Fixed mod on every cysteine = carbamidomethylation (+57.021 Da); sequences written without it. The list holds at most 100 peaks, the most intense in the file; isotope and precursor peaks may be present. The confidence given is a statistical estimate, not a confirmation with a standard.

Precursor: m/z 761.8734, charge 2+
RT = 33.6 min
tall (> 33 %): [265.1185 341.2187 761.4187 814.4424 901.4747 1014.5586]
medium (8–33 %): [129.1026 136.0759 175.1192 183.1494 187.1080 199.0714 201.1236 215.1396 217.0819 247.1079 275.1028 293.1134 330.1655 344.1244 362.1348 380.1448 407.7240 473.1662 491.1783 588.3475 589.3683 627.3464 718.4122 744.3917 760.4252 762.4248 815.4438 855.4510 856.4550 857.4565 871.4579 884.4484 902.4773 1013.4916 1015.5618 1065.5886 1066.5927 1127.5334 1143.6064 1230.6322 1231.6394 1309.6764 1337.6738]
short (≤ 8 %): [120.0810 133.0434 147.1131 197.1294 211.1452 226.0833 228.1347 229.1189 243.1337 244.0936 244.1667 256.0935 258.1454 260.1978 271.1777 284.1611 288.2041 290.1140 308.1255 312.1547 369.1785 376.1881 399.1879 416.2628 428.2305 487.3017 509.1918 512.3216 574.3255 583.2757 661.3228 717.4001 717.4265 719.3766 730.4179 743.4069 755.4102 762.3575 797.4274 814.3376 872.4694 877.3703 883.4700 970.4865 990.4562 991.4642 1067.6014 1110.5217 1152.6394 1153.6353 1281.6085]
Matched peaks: 175.1192 [y1 +R]; 288.2041 [y2 +L]; 416.2628 [y3 +Q]; 487.3017 [y4 +A]; 588.3475 [y5 +T]; 814.4424 [y7 +PE]; 407.7240 [y7^2+]; 901.4747 [y8 +S]; 1014.5586 [y9 +I]; 1143.6064 [y10 +E]; 1230.6322 [y11 +S]; 293.1134 [b2 +EY]; 380.1448 [b3 +S]; 509.1918 [b4 +E]; 271.1777 [y2-NH3]; 883.4700 [y8-H2O]; 884.4484 [y8-NH3]; 275.1028 [b2-H2O]; 362.1348 [b3-H2O]; 491.1783 [b4-H2O]; 265.1185 [a2]; 199.0714 [SE-H2O internal]; 201.1236 [IS internal]; 215.1396 [EI-CO internal]; 217.0819 [SE internal]; 243.1337 [EI internal]; 312.1547 [SEI-H2O internal]; 330.1655 [SEI internal]; 399.1879 [PETA internal]; 136.0759 [immonium Y]; 815.4438 [y7 isotope]; 902.4773 [y8 isotope]; 1015.5618 [y9 isotope]; 1231.6394 [y11 isotope]
Match: EYSEISPETAQLR (high)
Modified residues: none
Elemental formula: C65H103N17O25
Calculated mass: 1521.7311 Da
Precursor mass error: +0.8 ppm
Share of listed intensity explained: 50%
Cleavages seen: 10 of 12
Species: Homo sapiens
Precursor neutral mass: 1521.732 Da

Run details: Sample source (organism): Homo sapiens. Conditions of this sample: clinical group: histologically normal; time: adult; material: monocytes; extract: basic reversed-phase peptide fractionation; method: basic reversed-phase fractionation, LTQ Orbitrap Elite; fraction: 26. The experiment used HCD for fragmentation.